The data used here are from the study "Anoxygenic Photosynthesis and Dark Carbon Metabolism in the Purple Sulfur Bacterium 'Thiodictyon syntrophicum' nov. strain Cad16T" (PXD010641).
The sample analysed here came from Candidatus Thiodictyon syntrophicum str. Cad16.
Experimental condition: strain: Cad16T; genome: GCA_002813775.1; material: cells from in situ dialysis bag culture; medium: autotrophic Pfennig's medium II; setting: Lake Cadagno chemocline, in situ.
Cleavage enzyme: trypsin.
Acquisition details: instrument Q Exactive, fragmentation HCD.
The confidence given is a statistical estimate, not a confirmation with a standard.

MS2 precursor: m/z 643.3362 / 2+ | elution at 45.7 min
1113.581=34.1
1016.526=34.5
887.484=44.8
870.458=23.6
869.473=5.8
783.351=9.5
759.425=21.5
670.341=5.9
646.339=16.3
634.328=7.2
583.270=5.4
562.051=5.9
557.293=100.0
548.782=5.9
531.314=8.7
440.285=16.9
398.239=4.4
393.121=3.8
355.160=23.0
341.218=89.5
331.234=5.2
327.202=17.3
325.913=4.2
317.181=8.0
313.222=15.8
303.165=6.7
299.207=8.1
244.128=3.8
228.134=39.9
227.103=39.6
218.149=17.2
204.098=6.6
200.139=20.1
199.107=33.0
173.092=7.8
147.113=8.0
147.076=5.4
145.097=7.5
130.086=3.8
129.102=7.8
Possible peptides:
1) ATPEQLDEALAK, 99%
Modified residues: none | Elemental formula: C55H92N14O21 | Mass error: +1.3 ppm | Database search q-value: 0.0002 | Taxon: Candidatus Thiodictyon
Labelled peaks:
557.293 → y10^2+
887.484 → y8
227.103 → int(PE)
1016.526 → y9
1113.581 → y10
199.107 → int(TP)
870.458 → y8-17
355.160 → int(PEQ)
759.425 → y7
200.139 → y2-18
218.149 → y2
646.339 → y6
313.222 → y3-18
531.314 → y5
147.113 → y1
129.102 → y1-18
173.092 → b2
145.097 → a2
634.328 → prec-18^2+
548.782 → y10-17^2+
869.473 → y8-18
583.270 → int(PEQLD)
331.234 → y3
130.086 → y1-17